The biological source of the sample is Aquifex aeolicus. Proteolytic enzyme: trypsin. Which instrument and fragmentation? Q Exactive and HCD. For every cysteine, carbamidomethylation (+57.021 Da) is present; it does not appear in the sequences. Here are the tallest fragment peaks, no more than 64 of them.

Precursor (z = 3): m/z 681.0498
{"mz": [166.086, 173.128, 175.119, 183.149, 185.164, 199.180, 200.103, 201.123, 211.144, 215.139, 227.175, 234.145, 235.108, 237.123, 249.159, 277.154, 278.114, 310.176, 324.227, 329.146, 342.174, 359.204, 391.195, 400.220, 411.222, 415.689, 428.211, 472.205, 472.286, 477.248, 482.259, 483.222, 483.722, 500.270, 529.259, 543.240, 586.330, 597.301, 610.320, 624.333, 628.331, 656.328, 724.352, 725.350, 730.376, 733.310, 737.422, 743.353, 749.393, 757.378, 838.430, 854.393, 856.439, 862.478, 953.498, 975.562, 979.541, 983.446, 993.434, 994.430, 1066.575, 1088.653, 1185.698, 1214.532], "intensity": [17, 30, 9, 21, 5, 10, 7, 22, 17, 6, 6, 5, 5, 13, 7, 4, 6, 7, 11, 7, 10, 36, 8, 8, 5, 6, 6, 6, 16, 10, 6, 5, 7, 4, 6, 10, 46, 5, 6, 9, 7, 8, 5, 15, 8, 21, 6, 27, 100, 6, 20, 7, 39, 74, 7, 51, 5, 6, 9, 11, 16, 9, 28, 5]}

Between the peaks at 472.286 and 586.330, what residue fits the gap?
The step is 114.044; asparagine (N) has residue mass 114.043 and matches it.

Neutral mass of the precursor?
Using (m/z − 1.00728) × 3, the mass is 2040.128 Da.

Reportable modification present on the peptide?
Negative.

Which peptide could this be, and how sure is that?
TVAQEVDIPIIIYNIPSR
Estimated confidence: high

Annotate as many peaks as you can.
173.13 (a2), 175.12 (y1), 183.15 (internal IP-CO), 199.18 (internal II-CO), 200.10 (internal AQ), 201.12 (b2), 211.14 (internal IP), 227.18 (internal II), 249.16 (internal IY-CO), 277.15 (internal IY), 278.11 (internal YN), 324.23 (internal IPI), 329.15 (internal AQE), 342.17 (y3-NH3), 359.20 (y3), 391.20 (internal IYN), 400.22 (b4), 428.21 (internal VAQE), 472.21 (internal QEVD), 472.29 (y4), 529.26 (b5), 586.33 (y5), 610.32 (b6-H2O), 628.33 (b6), 725.35 (b7-H2O), 743.35 (b7), 749.39 (y6), 838.43 (b8-H2O), 856.44 (b8), 862.48 (y7), 953.50 (b9), 975.56 (y8), 1066.58 (b10), 1088.65 (y9), 1185.70 (y10)
Probably co-isolated: DFEKPIPFSELLYQVSK (3+, m/z 680.70): 234.15 (y2), 624.33 (y5), 730.38 (b6), 737.42 (y6), 979.54 (y8)